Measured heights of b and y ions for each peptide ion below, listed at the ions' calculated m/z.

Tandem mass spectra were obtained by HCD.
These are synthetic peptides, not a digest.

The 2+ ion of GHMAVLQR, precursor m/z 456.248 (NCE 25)
175.119 6 y1
195.088 75 b2
303.178 4 y2
326.128 26 b3
397.165 9 b4
416.262 9 y3
427.737 9 y7^2+
496.234 6 b5
515.330 13 y4
586.367 47 y5
717.408 100 y6

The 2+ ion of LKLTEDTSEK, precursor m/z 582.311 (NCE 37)
147.113 17 y1
242.186 29 b2
276.155 10 y2
355.270 17 b3
363.187 24 y3
464.235 38 y4
525.769 22 y9^2+
579.262 21 y5
700.388 2 b6
708.305 18 y6
809.352 62 y7
922.436 100 y8
1050.531 5 y9

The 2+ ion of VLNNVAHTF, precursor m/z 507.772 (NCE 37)
166.086 21 y1
213.160 67 b2
267.134 22 y2
327.203 10 b3
404.193 100 y3
441.246 8 b4
475.230 52 y4
574.298 17 y5
688.341 24 y6
802.384 61 y7
915.468 21 y8

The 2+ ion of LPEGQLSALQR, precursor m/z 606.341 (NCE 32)
175.119 5 y1
211.144 10 b2
303.178 3 y2
340.187 5 b3
397.208 2 b4
416.262 4 y3
487.299 8 y4
525.267 7 b5
549.799 100 y10^2+
574.331 31 y5
638.351 2 b6
687.415 25 y6
796.420 2 b8
815.473 8 y7
872.495 47 y8
1001.537 38 y9
1098.590 9 y10

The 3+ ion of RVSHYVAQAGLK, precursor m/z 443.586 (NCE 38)
147.113 20 y1
240.638 21 b4^2+
256.177 3 b2
260.197 7 y2
317.218 13 y3
322.169 28 b5^2+
343.209 21 b3
371.703 21 b6^2+
388.255 19 y4
407.222 17 b7^2+
471.251 12 b8^2+
480.268 100 b4
506.770 2 b9^2+
516.314 4 y5
587.351 24 y6
643.331 17 b5
686.420 12 y7
742.399 6 b6
813.437 9 b7
849.483 3 y8
1069.554 3 b10

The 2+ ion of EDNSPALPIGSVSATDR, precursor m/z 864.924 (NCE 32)
175.119 13 y1
245.077 4 b2
359.120 2 b3
391.194 1 y3
446.152 4 b4
462.231 1 y4
501.764 4 y10^2+
549.263 4 y5
558.306 14 y11^2+
614.242 3 b6
642.351 1 y13^2+
648.331 2 y6
727.326 4 b7
735.363 2 y7
792.385 12 y8
824.378 2 b8
905.469 3 y9
1002.521 100 y10
1115.605 8 y11
1186.643 5 y12
1283.695 21 y13
1370.727 2 y14

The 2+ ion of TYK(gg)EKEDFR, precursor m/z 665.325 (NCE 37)
175.119 13 y1
265.118 3 b2
322.187 100 y2
437.214 9 y3
507.256 14 b3
533.270 12 y7^2+
566.257 7 y4
614.801 8 y8^2+
694.352 25 y5
823.394 47 y6
1008.463 10 b7
1065.532 29 y7

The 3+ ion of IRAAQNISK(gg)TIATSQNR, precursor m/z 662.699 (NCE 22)
175.119 3 y1
289.162 3 y2
327.688 3 b6^2+
384.230 3 b7^2+
417.220 5 y3
504.252 17 y4
540.325 7 b5
548.815 19 b9^2+
566.807 12 y9^2+
599.339 33 b10^2+
605.300 42 y5
610.323 12 y10^2+
655.881 53 b11^2+
676.337 100 y6
691.399 28 b12^2+
741.923 9 b13^2+
767.452 22 b7
789.421 34 y7
854.484 12 b8
890.469 31 y8
1096.622 4 b9
1132.607 4 y9
1219.639 5 y10

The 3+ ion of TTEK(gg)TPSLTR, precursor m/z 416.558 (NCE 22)
203.103 26 b2
276.167 9 y2
287.171 92 y5^2+
287.645 2 b4^2+
332.145 2 b3
337.695 3 y6^2+
338.169 15 b5^2+
386.695 1 b6^2+
389.251 17 y3
458.764 11 y7^2+
476.283 33 y4
523.285 23 y8^2+
573.336 100 y5
573.809 14 y9^2+
674.383 9 y6
675.331 19 b5